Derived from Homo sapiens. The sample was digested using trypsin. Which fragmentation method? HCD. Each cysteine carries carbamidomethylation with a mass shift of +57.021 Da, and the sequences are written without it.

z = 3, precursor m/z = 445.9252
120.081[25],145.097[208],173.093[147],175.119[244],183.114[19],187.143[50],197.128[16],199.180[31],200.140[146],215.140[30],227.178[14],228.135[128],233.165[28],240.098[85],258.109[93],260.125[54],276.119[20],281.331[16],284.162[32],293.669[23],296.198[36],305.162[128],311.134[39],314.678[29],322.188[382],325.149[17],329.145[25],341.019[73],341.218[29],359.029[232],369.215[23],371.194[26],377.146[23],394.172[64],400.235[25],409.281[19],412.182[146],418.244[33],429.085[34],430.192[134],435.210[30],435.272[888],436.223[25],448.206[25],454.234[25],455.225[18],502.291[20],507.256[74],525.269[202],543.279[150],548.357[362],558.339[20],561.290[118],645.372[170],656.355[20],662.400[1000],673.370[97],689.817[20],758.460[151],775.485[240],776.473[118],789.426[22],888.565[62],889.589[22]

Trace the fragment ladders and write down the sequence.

A neutral mass of 1334.754 Da follows from the precursor at m/z 445.9252 with charge 3+.

y series, C-terminal end first, starting from the mass of water plus a proton (19.018):
y1 175.119: +156.101 = R
y2 322.188: +147.069 = F
y3 435.272: +113.084 = L/I
y4 548.357: +113.085 = L/I
y5 662.400: +114.043 = N
y6 775.485: +113.085 = L/I
y7 888.565: +113.080 = L/I
Gap between the last y ion and the whole peptide (MH+): 447.20 = a gap that this step does not resolve

b ions, from the N-terminus, starting at a proton (1.007):
b2 173.093: +172.086 = a gap, perhaps A + T
b3 260.125: +87.032 = S
b5 448.206: +188.081 = a gap, perhaps G + M, or S + T
b6 561.290: +113.084 = L/I

Sequence with mass gaps: [172.086]S[188.081]LLNLLFR. Read L as L or I.

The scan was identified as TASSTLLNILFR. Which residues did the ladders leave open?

Gap 172.086 -> TA (172.085)
Gap 188.081 -> ST (188.080)
Its calculated mass is 1334.756 Da, and the precursor gives 1334.754.

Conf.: secure, 99%
Annotation: 662.400 y5; 435.272 y3; 322.188 y2; 548.357 y4; 175.119 y1; 775.485 y6; 145.097 a2; 645.372 y5-NH3; 758.460 y6-NH3; 543.279 b6-H2O; 173.093 b2; 200.140 int(LN-CO); 430.192 b5-H2O; 305.162 y2-NH3; 228.135 int(LN); 561.290 b6; 258.109 int(SST-H2O); 888.565 y7; 260.125 b3; 187.143 int(TL-CO); 418.244 y3-NH3; 199.180 int(LL-CO); 215.140 int(TL); 341.218 int(LLN); 329.145 b4-H2O; 120.081 immonium F; 448.206 b5; 276.119 int(SST); 197.128 int(TL-H2O); 227.178 int(LL)